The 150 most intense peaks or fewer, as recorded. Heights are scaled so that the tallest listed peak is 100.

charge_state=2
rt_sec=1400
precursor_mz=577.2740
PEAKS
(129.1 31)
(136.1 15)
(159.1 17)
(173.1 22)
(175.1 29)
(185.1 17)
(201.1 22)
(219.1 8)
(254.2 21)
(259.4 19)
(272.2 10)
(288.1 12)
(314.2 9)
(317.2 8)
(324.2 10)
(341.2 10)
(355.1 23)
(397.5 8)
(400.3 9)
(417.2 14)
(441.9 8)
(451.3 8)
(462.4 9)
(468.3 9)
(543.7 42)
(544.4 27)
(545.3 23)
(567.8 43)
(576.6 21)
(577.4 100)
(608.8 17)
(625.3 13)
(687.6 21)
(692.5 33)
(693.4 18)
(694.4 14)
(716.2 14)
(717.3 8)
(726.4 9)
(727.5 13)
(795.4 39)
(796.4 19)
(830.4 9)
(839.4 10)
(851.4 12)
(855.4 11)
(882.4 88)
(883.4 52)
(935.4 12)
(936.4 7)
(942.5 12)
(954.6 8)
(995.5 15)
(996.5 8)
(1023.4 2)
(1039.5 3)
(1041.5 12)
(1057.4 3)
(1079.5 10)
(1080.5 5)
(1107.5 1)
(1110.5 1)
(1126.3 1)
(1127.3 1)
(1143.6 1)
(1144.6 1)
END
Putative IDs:
  ASLSCFQNQR, confident
Modifications: none; Elemental formula: C47H76N16O16S; Theoretical neutral mass: 1152.5346 Da; Share of listed intensity explained: 41%; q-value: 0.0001; Taxon: Mus musculus; Measured neutral mass: 1152.533 Da
Fragment assignments: 159.1 [b(2)] | 175.1 [y(1)] | 254.2 [b(3)-H2O] | 272.2 [b(3)] | 341.2 [b(4)-H2O] | 417.2 [y(3)] | 441.9 [y(7)++] | 545.3 [y(4)] | 567.8 [p-H2O++] | 692.5 [y(5)] | 693.4 [y(5) 13C] | 795.4 [y(6)] | 796.4 [y(6) 13C] | 851.4 [b(8)] | 882.4 [y(7)] | 883.4 [y(7) 13C] | 995.5 [y(8)] | 996.5 [y(8) 13C]

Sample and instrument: The specimen is from Mus musculus. The sample: strain: TX1072 female embryonic stem cell line or derived clone; material: embryonic stem cell nuclear extract; extract: anti-FLAG immunoprecipitation, on-bead digest. Proteolytic enzyme: trypsin. Fragmentation was carried out by HCD, with Orbitrap Fusion as the instrument. MS2 resolution: low (0.5 m/z tolerance).